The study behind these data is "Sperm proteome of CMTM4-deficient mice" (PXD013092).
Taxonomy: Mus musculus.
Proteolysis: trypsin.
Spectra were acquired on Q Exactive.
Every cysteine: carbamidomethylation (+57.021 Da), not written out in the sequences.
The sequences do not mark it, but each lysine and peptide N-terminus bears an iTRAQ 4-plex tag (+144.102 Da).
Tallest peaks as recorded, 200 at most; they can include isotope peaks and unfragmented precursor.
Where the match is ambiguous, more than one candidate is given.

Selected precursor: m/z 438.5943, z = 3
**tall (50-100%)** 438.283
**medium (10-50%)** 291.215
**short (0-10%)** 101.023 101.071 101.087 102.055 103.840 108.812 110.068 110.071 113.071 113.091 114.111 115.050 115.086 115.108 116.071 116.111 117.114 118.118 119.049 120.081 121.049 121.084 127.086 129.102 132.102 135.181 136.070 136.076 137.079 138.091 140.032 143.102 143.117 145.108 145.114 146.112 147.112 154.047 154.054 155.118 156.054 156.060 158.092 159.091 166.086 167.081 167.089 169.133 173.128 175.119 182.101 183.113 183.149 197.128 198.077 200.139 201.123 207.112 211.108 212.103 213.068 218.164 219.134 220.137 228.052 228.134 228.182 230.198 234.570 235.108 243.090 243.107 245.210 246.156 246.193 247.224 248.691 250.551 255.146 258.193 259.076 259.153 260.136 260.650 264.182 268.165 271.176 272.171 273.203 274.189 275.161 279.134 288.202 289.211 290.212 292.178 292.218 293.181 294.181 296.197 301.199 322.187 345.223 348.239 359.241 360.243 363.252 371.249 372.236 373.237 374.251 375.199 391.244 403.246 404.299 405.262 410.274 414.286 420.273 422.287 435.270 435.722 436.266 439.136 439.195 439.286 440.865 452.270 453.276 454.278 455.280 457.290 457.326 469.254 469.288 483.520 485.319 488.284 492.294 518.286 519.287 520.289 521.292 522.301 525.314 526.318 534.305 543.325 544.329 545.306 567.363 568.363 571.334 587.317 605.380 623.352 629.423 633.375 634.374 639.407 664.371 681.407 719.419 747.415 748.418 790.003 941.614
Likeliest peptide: FLDINLYK
Probability: 0.99
Calculated monoisotopic mass: 1312.7635 Da; Mass error: -1.8 ppm; Bonds covered: 7 of 7; Protein match: CTP synthase 2 (Ctps2, P70303); Position in protein: 77-84
Explained peaks: 291.215 (y1), 454.278 (y2), 567.363 (y3), 681.407 (y4), 292.178 (b1), 405.262 (b2), 520.289 (b3), 633.375 (b4), 747.415 (b5), 273.203 (y1-H2O), 274.189 (y1-NH3), 436.266 (y2-H2O), 264.182 (a1), 492.294 (a3), 605.380 (a4), 719.419 (a5), 200.139 (IN-CO internal), 228.134 (IN internal), 120.081 (immonium F), 136.076 (immonium Y), 145.108 (whole tag), 114.111 (reporter), 115.108 (reporter), 116.111 (reporter), 117.114 (reporter), 118.118 (reporter 13C), 121.084 (immonium F 13C), 137.079 (immonium Y 13C), 146.112 (whole tag 13C), 292.218 (y1 13C), 293.181 (b1 13C), 455.280 (y2 13C), 521.292 (b3 13C), 568.363 (y3 13C), 634.374 (b4 13C), 748.418 (b5 13C)